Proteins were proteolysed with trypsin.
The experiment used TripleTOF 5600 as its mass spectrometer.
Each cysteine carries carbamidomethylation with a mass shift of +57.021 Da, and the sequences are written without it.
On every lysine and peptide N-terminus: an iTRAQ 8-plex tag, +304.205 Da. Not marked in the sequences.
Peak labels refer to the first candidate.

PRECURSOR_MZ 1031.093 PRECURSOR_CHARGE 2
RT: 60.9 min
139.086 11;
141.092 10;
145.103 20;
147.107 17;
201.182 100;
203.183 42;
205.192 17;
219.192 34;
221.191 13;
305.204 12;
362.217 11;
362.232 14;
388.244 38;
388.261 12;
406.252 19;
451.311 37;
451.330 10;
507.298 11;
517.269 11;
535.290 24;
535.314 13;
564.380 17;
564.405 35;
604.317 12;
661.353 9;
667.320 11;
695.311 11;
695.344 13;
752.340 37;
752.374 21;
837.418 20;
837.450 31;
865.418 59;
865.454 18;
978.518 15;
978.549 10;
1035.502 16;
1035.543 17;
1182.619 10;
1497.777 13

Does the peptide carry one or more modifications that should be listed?
Modifications to report: none.

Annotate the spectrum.
451.311 y1 +K | 564.405 y2 +L | 695.344 b3 +TEC | 752.340 b4 +G | 865.454 b5 +L | 978.518 b6 +L | 1035.543 b7 +G | 1182.619 b8 +F | 1497.777 b11 +VTD | 507.298 a2 | 837.450 a5

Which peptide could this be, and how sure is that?
  TECGLLGFVTDLK	near certain, 99%

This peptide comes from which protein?
Plasma membrane calcium-transporting ATPase 4 (Atp2b4, Q64542), residues 535 to 547 (shared; other genes: 1).